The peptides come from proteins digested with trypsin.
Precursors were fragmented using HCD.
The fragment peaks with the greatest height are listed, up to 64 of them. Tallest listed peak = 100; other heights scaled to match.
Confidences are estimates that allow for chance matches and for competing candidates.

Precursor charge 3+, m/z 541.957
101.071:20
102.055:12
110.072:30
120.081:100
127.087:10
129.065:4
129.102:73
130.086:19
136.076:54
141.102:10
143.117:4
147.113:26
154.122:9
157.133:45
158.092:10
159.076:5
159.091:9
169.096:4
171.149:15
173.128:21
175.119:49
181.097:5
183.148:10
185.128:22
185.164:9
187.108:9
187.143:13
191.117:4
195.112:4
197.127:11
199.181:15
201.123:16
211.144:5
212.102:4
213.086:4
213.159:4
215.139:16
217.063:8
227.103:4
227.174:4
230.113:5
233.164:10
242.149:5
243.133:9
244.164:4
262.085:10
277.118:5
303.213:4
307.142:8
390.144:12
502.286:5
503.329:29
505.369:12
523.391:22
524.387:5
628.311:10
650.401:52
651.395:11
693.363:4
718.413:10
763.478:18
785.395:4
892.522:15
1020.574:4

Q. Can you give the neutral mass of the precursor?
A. M = (m/z − 1.00728) × 3 = 1622.849 Da.

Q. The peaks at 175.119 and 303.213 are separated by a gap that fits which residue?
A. Gap 128.094: lysine (K), residue mass 128.095.

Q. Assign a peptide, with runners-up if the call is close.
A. M(+15.99)NQLTQELFSLKR
Assignment confidence: confident

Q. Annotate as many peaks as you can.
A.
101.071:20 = imm Q
102.055:12 = imm E
110.072:30 = ?
120.081:100 = imm F
127.087:10 = ?
129.065:4 = ?
129.102:73 = ?
130.086:19 = ?
136.076:54 = ?
141.102:10 = ?
143.117:4 = ?
147.113:26 = ?
154.122:9 = ?
157.133:45 = ?
158.092:10 = y1-NH3
159.076:5 = ?
159.091:9 = ?
169.096:4 = ?
171.149:15 = ?
173.128:21 = ?
175.119:49 = y1
181.097:5 = ?
183.148:10 = ?
185.128:22 = ?
185.164:9 = ?
187.108:9 = ?
187.143:13 = ?
191.117:4 = ?
195.112:4 = ?
197.127:11 = ?
199.181:15 = ?
201.123:16 = ?
211.144:5 = ?
212.102:4 = ?
213.086:4 = ?
213.159:4 = ?
215.139:16 = ?
217.063:8 = ?
227.103:4 = ?
227.174:4 = ?
230.113:5 = ?
233.164:10 = ?
242.149:5 = ?
243.133:9 = ?
244.164:4 = ?
262.085:10 = b2
277.118:5 = ?
303.213:4 = y2
307.142:8 = ?
390.144:12 = b3
502.286:5 = y8-NH3²⁺
503.329:29 = y4
505.369:12 = ?
523.391:22 = ?
524.387:5 = ?
628.311:10 = ?
650.401:52 = y5
651.395:11 = ?
693.363:4 = ?
718.413:10 = ?
763.478:18 = y6
785.395:4 = ?
892.522:15 = y7
1020.574:4 = y8

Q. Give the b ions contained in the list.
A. b2 and b3.